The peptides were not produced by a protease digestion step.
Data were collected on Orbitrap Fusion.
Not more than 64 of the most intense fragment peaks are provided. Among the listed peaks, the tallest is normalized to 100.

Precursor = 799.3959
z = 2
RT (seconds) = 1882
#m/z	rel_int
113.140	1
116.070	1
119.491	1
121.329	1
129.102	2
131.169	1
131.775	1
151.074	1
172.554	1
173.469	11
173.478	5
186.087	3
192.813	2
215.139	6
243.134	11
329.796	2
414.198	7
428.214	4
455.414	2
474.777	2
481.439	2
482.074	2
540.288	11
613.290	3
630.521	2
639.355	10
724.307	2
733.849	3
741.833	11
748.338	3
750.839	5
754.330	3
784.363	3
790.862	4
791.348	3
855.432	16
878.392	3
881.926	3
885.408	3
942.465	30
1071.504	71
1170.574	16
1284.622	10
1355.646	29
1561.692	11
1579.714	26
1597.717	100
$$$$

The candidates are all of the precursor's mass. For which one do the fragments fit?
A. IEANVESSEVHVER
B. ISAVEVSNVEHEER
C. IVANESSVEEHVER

A
b and y ions matched: 10 for A, 0 for B and 2 for C.

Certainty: almost certain, 99%
What each peak is:
AN internal 186.09
a2 215.14
b2 243.13
EANV internal 414.20
b4 428.21
y4 540.29
y5 639.36
y13-H2O²⁺ 733.85
y7 855.43
y8 942.47
y9 1071.50
y10 1170.57
y11 1284.62
y12 1355.65